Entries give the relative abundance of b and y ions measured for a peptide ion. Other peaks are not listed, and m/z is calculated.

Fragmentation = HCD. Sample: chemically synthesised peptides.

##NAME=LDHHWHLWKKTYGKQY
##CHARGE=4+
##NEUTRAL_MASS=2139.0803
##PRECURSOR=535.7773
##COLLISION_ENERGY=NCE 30
# m/e;RA;assignment
182.081;100;y1
229.118;12;b2
310.140;42;y2
366.177;12;b3
413.691;21;b6++
438.235;8;y3
444.235;8;y7++
461.247;21;b10+++
470.233;4;b7++
484.598;4;y11+++
494.930;8;b11+++
495.256;33;y4
503.236;12;b4
508.282;4;y8++
546.624;8;y12+++
549.284;4;b12+++
592.311;25;y13+++
601.322;17;y9++
610.990;17;b14+++
627.320;8;b9++
637.997;21;y14+++
653.676;8;b15+++
657.864;21;y10++
658.320;12;y5
676.339;21;y15+++
726.393;4;y11++
759.367;8;y6
819.433;4;y12++
826.374;4;b6
//

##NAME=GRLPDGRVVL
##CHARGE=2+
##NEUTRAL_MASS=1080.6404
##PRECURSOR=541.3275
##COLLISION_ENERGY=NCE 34
# m/e;RA;assignment
132.102;7;y1
214.130;27;b2
231.170;8;y2
327.214;9;b3
376.712;30;b7++
378.224;15;y7++
426.246;12;b8++
434.766;3;y8++
475.780;19;b9++
512.817;3;y9++
539.294;93;b5
543.361;100;y5
658.388;8;y6
755.441;62;y7
868.525;28;y8
//

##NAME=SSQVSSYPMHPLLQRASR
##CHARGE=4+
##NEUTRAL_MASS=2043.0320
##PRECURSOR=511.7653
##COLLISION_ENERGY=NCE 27
# m/e;RA;assignment
175.071;11;b2
303.130;13;b3
359.881;4;y9+++
402.198;7;b4
435.912;46;y11+++
470.788;25;y8++
490.266;23;y12+++
519.277;9;y13+++
539.317;13;y9++
548.288;58;y14+++
581.310;19;y15+++
604.838;7;y10++
653.364;100;y11++
734.896;14;y12++
778.412;15;y13++
821.928;24;y14++
//

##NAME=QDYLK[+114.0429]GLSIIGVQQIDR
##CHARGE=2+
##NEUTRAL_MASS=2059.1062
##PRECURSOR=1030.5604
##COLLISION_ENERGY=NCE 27
# m/e;RA;assignment
175.119;13;y1
244.093;9;b2
290.146;9;y2
403.230;6;y3
407.156;25;b3
520.240;12;b4
531.289;11;y4
659.347;28;y5
758.416;7;y6
762.378;21;b5
770.944;14;y13++
815.437;77;y7
819.400;4;b6
827.486;6;y14++
909.018;8;y15++
928.521;48;y8
932.484;13;b7
1019.516;4;b8
1041.605;22;y9
1128.637;64;y10
1132.600;8;b9
1241.721;14;y11
1245.684;9;b10
1298.743;100;y12
1401.774;4;b12
1540.881;19;y13
1653.965;4;y14
//

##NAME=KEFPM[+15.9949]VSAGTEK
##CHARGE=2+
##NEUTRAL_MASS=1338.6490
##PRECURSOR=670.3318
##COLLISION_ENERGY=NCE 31
# m/e;RA;assignment
147.113;23;y1
258.145;30;b2
276.155;11;y2
405.213;70;b3
418.205;1;b7++
419.702;1;y8++
434.225;15;y4
468.229;44;y9++
505.262;14;y5
532.758;4;b10++
541.763;40;y10++
592.294;32;y6
649.301;4;b5
691.362;16;y7
748.370;10;b6
835.402;4;b7
838.398;10;y8
906.439;4;b8
935.450;100;y9
963.460;4;b9
1064.508;10;b10
1082.519;38;y10
1193.551;14;b11
1211.561;23;y11
//

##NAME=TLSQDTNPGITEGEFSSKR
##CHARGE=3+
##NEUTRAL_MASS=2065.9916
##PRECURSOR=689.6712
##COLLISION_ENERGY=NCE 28
# m/e;RA;assignment
175.119;4;y1
215.139;35;b2
302.171;5;b3
390.246;1;y3
405.709;1;y7++
477.278;3;y4
520.754;7;y9++
577.296;1;y10++
605.807;1;y11++
624.346;5;y5
654.333;47;y12++
711.355;10;y13++
753.389;2;y6
760.347;2;b7
761.878;18;y14++
810.410;15;y7
819.392;41;y15++
883.421;12;y16++
914.421;2;b9
926.937;100;y17++
939.453;8;y8
1040.501;25;y9
1153.585;3;y10
1210.606;4;y11
1307.659;22;y12
1421.702;2;y13
//

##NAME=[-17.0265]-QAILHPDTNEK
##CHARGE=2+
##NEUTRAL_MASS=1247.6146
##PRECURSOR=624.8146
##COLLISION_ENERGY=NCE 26
# m/e;RA;assignment
147.113;16;y1
276.155;4;y2
296.160;4;b3
390.198;2;y3
409.245;3;b4
420.696;28;y7++
477.238;11;y8++
491.246;14;y4
533.780;4;y9++
546.303;57;b5
606.273;4;y5
703.326;100;y6
758.383;9;b7
840.385;17;y7
859.431;3;b8
953.469;4;y8
973.474;9;b9
1102.516;15;b10
//

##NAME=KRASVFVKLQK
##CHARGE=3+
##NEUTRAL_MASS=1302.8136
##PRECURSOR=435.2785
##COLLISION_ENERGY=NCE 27
# m/e;RA;assignment
147.113;56;y1
258.679;17;y4++
271.674;20;b5++
275.171;11;y2
308.213;23;y5++
345.208;52;b6++
381.747;55;y6++
388.255;55;y3
394.742;15;b7++
431.281;8;y7++
443.272;15;b4
458.790;20;b8++
515.332;30;b9++
516.350;100;y4
542.341;61;b5
579.361;42;b10++
615.419;95;y5
689.409;71;b6
762.487;50;y6
788.478;47;b7
//

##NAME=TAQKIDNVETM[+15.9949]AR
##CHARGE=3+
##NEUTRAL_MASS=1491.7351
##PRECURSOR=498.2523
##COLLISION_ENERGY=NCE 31
# m/e;RA;assignment
173.092;35;b2
175.119;21;y1
197.099;3;y3++
246.156;12;y2
247.623;3;y4++
301.151;9;b3
329.182;18;b6++
386.203;9;b7++
393.191;12;y3
429.246;3;b4
494.239;76;y4
542.330;6;b5
596.803;12;y10++
623.282;100;y5
657.357;9;b6
660.832;12;y11++
696.351;12;y12++
722.350;9;y6
771.400;50;b7
870.468;6;b8
951.420;9;y8
1064.504;9;y9
//

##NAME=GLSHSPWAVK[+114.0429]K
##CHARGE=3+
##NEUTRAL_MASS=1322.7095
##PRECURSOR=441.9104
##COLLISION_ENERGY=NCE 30
# m/e;RA;assignment
147.113;11;y1
171.113;20;b2
244.663;5;y3++
280.182;5;y4++
290.148;5;b6++
383.188;17;b7++
389.251;76;y2
395.204;7;b4
418.706;8;b8++
482.236;29;b5
488.319;68;y3
559.356;100;y4
577.309;13;y9++
579.289;14;b6
633.851;11;y10++
745.436;10;y5
765.368;21;b7
836.405;18;b8
842.488;19;y6
929.520;10;y7
935.473;7;b9
//